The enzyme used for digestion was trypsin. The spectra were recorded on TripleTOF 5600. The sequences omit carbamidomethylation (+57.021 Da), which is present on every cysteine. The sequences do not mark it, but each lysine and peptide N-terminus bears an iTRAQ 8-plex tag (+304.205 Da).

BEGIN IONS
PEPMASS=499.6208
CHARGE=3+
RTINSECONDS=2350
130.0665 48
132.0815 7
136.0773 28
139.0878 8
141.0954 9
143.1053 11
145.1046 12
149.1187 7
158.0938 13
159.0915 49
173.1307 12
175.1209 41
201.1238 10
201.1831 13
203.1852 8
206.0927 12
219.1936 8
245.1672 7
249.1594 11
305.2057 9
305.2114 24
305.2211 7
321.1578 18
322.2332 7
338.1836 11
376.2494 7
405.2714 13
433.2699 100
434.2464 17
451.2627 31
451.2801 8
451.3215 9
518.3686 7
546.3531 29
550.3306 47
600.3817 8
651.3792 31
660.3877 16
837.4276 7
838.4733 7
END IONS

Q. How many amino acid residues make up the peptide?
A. 9 residues long.

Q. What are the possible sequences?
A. QINWTVLYR [99%]

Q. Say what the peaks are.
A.
mz,ion
136.08,Imm-Y
158.09,y1-NH3
159.09,Imm-W
175.12,y1
201.12,TV internal
305.21,whole tag
321.16,y2-NH3
338.18,y2
405.27,a1
433.27,b1
434.25,y3-NH3
451.26,y3
518.37,a2
546.35,b2
550.33,y4
651.38,y5
660.39,b3

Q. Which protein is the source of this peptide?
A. Large ribosomal subunit protein eL24 (RPL24, Q66WF5), residues 48 to 56; number of other genes with the same peptide: 3.

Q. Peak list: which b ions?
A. b1, b2 and b3.